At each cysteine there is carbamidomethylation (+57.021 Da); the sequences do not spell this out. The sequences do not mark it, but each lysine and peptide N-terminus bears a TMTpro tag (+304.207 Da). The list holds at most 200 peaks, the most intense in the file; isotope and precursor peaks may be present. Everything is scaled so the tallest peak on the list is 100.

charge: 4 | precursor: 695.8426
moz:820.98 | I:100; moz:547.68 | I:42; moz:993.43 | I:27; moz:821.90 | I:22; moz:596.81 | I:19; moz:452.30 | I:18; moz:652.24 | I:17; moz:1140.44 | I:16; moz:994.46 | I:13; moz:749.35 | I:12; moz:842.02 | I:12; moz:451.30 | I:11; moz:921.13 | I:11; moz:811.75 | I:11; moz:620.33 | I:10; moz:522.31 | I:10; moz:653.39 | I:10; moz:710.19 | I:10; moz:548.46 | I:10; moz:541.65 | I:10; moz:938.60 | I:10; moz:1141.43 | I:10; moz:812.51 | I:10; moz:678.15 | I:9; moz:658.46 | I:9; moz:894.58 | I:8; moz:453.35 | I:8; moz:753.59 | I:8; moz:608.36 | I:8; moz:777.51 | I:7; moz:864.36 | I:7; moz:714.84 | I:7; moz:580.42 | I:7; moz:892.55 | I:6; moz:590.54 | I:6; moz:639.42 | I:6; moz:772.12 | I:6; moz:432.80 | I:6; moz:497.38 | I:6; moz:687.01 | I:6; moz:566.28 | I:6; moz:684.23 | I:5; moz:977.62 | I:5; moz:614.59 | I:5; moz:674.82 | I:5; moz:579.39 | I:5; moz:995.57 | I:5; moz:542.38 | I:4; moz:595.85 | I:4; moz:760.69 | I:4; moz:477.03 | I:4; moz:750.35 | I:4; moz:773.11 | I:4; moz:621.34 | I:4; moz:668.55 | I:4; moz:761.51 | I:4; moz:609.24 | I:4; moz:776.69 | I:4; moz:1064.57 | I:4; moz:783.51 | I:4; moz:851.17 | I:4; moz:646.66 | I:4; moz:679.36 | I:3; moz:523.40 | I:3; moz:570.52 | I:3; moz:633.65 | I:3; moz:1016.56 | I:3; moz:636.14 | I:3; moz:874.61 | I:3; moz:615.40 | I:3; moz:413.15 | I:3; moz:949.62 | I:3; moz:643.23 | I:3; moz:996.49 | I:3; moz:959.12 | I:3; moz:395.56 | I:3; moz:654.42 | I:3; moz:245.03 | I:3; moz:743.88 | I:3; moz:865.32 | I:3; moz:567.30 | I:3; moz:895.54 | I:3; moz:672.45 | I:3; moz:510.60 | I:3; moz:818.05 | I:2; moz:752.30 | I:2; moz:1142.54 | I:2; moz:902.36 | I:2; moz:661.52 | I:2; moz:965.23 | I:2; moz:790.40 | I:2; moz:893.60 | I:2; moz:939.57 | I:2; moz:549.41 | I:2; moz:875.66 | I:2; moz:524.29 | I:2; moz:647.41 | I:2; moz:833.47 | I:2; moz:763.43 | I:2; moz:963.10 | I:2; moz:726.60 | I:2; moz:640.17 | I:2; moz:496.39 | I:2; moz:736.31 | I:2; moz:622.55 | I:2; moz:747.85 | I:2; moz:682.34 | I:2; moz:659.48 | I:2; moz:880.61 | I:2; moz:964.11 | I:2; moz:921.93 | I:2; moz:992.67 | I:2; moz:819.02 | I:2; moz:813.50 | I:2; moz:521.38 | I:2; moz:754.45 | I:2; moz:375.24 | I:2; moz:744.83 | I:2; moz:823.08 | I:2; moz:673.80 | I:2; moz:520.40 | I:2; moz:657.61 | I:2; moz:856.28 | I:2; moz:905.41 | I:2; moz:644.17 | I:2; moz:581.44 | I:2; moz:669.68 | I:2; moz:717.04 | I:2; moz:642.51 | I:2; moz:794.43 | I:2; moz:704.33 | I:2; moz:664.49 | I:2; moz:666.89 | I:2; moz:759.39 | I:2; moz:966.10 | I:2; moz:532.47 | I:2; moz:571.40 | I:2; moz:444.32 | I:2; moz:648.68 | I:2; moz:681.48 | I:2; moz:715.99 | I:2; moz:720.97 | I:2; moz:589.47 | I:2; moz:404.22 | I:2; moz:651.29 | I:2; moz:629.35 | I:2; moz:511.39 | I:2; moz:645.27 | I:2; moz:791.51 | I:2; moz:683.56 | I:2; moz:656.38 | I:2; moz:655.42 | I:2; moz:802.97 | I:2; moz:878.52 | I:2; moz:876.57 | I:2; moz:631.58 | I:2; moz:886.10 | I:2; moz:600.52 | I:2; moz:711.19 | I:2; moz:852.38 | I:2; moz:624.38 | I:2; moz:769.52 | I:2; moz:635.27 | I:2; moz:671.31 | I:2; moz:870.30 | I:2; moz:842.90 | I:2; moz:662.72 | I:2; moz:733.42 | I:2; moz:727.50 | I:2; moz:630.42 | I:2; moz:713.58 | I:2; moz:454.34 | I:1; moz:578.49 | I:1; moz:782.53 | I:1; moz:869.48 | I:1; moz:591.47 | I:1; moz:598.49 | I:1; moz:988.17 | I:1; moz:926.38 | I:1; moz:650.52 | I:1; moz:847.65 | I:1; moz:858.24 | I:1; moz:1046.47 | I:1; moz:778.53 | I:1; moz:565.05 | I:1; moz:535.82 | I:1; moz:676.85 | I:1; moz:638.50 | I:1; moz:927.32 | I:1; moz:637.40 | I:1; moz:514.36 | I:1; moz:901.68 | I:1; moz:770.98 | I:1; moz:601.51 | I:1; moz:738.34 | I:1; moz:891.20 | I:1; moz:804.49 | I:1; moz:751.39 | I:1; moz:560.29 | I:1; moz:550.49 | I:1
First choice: FPAEDEFPDLSAHN(+0.98)N(+0.98)HMAK
Confidence: very high
Other candidates: none
Mods: deamidation on N14 and deamidation on N15
Chemical formula: C111[13C]14H184N26[15N]4O39S
Calculated monoisotopic mass: 2779.3409 Da
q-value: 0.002
From protein: Creatine kinase B-type (CKB, P12277)
Neutral mass: 2779.341 Da
Order not fixed by the main ion series: P2-A3, P8-L10, S11-N14
Fragment assignments: 820.98 is y12^2, 547.68 is y12^3, 993.43 is b6, 596.81 is y13^3, 452.30 is b1, 1140.44 is b7, 994.46 is b6 isotope, 749.35 is b4, 451.30 is y1, 620.33 is b3, 522.31 is y2, 653.39 is y3, 710.19 is b16^3, 938.60 is b14^2, 1141.43 is b7 isotope, 678.15 is y15^3, 658.46 is y9^2, 894.58 is y13^2, 864.36 is b5, 750.35 is b4 isotope, 621.34 is b3 isotope, 523.40 is y2 isotope, 654.42 is y3 isotope, 865.32 is b5 isotope, 790.40 is y4

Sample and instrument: The biological material was derived from Homo sapiens. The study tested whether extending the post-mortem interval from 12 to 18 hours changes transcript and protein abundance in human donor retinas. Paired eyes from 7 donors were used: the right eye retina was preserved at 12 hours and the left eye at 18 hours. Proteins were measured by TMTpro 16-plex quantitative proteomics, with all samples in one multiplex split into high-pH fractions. Sample conditions: material: retina (macular punch inferior to fovea); mixed in multiplex: post-mortem interval 12 h and 18 h, 7 donors; fraction: high pH fraction 22% acetonitrile. The peptides come from proteins digested with trypsin. Mass spectrometer: Orbitrap Eclipse. Fragmentation method: CID. The fragment scans are low resolution (about ±0.5 m/z).